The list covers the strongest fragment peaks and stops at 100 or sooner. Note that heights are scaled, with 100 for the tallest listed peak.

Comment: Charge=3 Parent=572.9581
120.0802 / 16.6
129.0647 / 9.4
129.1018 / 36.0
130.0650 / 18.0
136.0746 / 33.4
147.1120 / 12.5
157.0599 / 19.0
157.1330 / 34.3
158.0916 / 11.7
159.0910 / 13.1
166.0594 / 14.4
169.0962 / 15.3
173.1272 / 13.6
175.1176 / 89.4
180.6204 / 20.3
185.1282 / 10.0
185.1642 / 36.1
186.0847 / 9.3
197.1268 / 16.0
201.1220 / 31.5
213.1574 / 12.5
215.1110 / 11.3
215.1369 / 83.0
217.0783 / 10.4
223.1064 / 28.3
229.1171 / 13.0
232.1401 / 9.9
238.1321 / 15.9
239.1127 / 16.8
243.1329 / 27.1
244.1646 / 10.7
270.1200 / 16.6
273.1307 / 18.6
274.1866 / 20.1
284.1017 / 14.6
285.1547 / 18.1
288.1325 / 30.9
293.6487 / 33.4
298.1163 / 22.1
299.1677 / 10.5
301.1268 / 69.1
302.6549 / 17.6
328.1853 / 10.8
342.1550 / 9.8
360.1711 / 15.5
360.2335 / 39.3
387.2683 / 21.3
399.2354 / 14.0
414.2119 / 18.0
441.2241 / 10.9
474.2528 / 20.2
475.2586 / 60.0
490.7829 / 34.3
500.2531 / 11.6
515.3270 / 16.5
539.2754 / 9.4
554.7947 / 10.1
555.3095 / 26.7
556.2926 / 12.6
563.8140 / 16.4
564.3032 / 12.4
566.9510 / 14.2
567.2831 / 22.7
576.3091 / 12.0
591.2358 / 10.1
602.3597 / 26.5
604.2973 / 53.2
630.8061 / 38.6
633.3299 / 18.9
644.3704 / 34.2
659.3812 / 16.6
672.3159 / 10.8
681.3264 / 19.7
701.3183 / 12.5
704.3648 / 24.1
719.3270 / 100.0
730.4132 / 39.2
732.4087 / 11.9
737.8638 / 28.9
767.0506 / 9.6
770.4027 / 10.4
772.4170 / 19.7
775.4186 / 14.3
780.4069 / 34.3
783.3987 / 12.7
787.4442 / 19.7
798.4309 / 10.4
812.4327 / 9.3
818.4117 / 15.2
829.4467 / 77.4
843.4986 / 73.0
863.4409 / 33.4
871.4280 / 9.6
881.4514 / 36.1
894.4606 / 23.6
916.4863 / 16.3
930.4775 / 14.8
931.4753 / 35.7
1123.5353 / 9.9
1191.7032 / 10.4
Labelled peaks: 147.1120 [y1]; 360.2335 [y3]; 180.6204 [y3(2+)]; 475.2586 [y4]; 238.1321 [y4(2+)]; 604.2973 [y5]; 302.6549 [y5(2+)]; 719.3270 [y6]; 360.1711 [y6(2+)]; 1123.5353 [y10]; 630.8061 [y11(2+)]; 681.3264 [y12(2+)]; 737.8638 [y13(2+)]; 243.1329 [b2]; 129.1018 [y1-18]; 293.6487 [y5-18(2+)]; 701.3183 [y6-18]; 672.3159 [y12-18(2+)]; 576.3091 [b5-18]; 633.3299 [b6-18]; 780.4069 [b7-18]; 881.4514 [b8-18]; 441.2241 [b8-18(2+)]; 215.1369 [a2]; 566.9510 [p-18(3+)]; 567.2831 [p-17(3+)]; 342.1550 [int(HGF)]; 120.0802 [imm F]
Assignment: ELLTHGFTVDEN(deam)GRK
ID confidence: high, 99%
Runners-up: n/a
Modifications: deamidation on N12
Chemical formula: C74H117N21O26
Precursor error: +2.7 ppm
Intensity explained: 35%
Bonds covered: 9 of 14
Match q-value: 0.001
Order not fixed by the main ion series: E1-L2, G6-V9, G13-R14

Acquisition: Proteolytic enzyme: trypsin. Acquisition details: instrument Orbitrap Exploris 480, fragmentation HCD.